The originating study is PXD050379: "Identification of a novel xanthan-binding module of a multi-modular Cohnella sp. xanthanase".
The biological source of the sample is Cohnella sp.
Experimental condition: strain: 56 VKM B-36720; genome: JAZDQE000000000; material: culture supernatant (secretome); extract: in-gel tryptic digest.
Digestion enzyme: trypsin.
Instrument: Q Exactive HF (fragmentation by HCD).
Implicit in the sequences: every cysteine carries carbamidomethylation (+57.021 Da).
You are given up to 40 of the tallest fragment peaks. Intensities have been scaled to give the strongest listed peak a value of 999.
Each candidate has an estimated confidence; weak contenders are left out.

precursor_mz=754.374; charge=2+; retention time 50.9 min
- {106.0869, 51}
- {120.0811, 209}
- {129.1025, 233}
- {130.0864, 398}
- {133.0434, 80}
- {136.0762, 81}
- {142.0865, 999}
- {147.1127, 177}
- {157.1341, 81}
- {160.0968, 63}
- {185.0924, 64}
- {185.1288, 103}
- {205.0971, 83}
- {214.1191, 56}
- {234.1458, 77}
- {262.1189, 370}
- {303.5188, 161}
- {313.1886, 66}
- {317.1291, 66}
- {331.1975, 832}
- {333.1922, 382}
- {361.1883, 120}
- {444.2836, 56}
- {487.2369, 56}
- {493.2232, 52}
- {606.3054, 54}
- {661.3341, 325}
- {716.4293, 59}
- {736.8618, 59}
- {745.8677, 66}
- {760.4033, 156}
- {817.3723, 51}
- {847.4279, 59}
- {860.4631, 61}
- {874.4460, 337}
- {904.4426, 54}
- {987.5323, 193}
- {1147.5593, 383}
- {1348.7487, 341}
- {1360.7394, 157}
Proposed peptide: FGGVCLNVGCIPSK, 0.99
Elemental formula: C65H106N18O19S2; Monoisotopic mass: 1506.7323 Da; Explained intensity: 67%; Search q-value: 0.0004; Precursor neutral mass: 1506.733 Da
Ions assigned:
- {106.0869, 51} (unassigned)
- {120.0811, 209} (Imm-F)
- {129.1025, 233} (y_1-H2O)
- {130.0864, 398} (y_1-NH3)
- {133.0434, 80} (Imm-C(cam))
- {136.0762, 81} (unassigned)
- {142.0865, 999} (unassigned)
- {147.1127, 177} (y_1)
- {157.1341, 81} (unassigned)
- {160.0968, 63} (unassigned)
- {185.0924, 64} (int. PS)
- {185.1288, 103} (unassigned)
- {205.0971, 83} (b_2)
- {214.1191, 56} (int. NV)
- {234.1458, 77} (y_2)
- {262.1189, 370} (b_3)
- {303.5188, 161} (unassigned)
- {313.1886, 66} (y_3-H2O)
- {317.1291, 66} (int. GVC)
- {331.1975, 832} (y_3)
- {333.1922, 382} (a_4)
- {361.1883, 120} (b_4)
- {444.2836, 56} (y_4)
- {487.2369, 56} (int. VCLN)
- {493.2232, 52} (unassigned)
- {606.3054, 54} (unassigned)
- {661.3341, 325} (y_6)
- {716.4293, 59} (unassigned)
- {736.8618, 59} (unassigned)
- {745.8677, 66} (p-NH3 2+)
- {760.4033, 156} (y_7)
- {817.3723, 51} (unassigned)
- {847.4279, 59} (unassigned)
- {860.4631, 61} (unassigned)
- {874.4460, 337} (y_8)
- {904.4426, 54} (b_9)
- {987.5323, 193} (y_9)
- {1147.5593, 383} (y_10)
- {1348.7487, 341} (unassigned)
- {1360.7394, 157} (unassigned)